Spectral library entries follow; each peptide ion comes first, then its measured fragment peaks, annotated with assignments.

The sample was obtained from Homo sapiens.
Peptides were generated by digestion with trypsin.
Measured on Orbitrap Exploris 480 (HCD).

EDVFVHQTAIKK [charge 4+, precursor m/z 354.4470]
120.08, 100 = imm. F; 129.10, 63 = y1-H2O; 136.08, 23; 147.11, 29 = y1; 181.06, 26; 187.11, 45; 219.15, 29; 235.14, 20; 237.13, 14 = internal VH; 266.12, 11 = internal HQ
275.21, 15 = y2; 285.01, 12; 357.88, 9 = y9 3+; 384.20, 9 = internal FVH; 388.29, 8 = y3; 395.73, 7; 404.25, 6 = y7-H2O 2+; 413.25, 50 = y7 2+; 446.27, 31; 462.78, 18 = y8 2+
512.26, 3 = internal FVHQ; 536.32, 16 = y9 2+; 545.34, 7; 551.29, 9; 560.38, 8 = y5; 670.42, 4 = y6-H2O; 671.41, 5 = y6-NH3; 679.39, 4; 684.35, 5; 688.44, 12 = y6
797.43, 3; 807.49, 1 = y7-H2O; 825.49, 8 = y7; 925.52, 1; 1413.47, 1
Certainty: secure, 99%